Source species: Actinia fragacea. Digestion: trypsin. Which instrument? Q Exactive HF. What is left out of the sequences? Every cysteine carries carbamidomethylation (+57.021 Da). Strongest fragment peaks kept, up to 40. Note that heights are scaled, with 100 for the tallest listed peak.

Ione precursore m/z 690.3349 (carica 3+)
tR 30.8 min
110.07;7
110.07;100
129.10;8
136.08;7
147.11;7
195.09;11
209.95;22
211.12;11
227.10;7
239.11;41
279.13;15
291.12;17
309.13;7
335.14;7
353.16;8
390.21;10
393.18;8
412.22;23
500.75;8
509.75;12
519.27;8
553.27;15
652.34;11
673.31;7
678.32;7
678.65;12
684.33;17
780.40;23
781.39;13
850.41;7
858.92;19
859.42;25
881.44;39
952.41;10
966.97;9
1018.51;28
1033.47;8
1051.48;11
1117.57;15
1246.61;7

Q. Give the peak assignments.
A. y4 (390.21) | y5 +Y (553.27) | y6 +V (652.34) | y7 +Q (780.40) | y8 +T (881.44) | y9 +H (1018.51) | y9 2+ (509.75) | y10 +V (1117.57) | y11 +E (1246.61) | y15 2+ (858.92) | b2 +HT (239.11) | b3 +N (353.16) | b8 (952.41) | b9 +V (1051.48) | y9-H2O 2+ (500.75) | b3-H2O (335.14) | b9-H2O (1033.47) | a2 (211.12) | prec-H2O 3+ (684.33) | internal PE (227.10) | imm. H (110.07) | imm. Y (136.08) | y15 2+ isotope (859.42)

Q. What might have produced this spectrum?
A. HTNPEMLEVHTQVYGTGR
Probability: 0.99